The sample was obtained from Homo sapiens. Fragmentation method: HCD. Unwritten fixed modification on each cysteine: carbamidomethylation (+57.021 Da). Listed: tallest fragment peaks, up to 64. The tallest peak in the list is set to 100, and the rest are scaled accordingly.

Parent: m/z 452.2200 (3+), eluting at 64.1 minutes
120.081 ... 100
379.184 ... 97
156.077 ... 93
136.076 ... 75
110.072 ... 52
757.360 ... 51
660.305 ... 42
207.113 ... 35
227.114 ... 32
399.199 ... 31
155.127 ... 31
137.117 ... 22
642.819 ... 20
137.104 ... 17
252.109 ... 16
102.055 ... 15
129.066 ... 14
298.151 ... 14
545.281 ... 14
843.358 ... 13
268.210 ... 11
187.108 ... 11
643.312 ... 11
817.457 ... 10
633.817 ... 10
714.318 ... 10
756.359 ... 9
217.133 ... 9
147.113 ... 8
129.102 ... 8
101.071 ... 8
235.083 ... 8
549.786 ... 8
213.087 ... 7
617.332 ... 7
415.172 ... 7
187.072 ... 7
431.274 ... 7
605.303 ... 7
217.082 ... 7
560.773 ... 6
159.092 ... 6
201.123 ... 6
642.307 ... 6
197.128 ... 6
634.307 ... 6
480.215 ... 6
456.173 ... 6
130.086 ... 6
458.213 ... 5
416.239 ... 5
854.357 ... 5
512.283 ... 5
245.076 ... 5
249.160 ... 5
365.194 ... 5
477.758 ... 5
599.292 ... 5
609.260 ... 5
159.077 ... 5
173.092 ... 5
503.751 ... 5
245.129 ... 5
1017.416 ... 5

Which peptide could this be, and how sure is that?
- AYNHLDELTAAH [very strong]

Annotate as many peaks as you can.
y1 +H = 156.08 | y2 +A = 227.11 | y3 +A = 298.15 | y4 +T = 399.20 | y5 +L = 512.28 | y7 +DE = 756.36 | y9++ +HL = 503.75 | y10++ +N = 560.77 | y11++ +Y = 642.31 | b5 = 599.29 | b6 +D = 714.32 | b7 +E = 843.36 | a2 = 207.11 | int(NHL) = 365.19 | int(YNH) = 415.17 | immonium E = 102.06 | immonium H = 110.07 | immonium Y = 136.08

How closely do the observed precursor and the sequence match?
The theoretical m/z is 452.2177, which gives an error of +5.0 ppm.

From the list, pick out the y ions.
y1, y2, y3, y4, y5, y7, y9, y10 and y11.

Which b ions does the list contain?
b5, b6 and b7.

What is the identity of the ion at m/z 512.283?
mz=512.283; ion=y5; description=the last 5 residues (LTAAH), charge 1+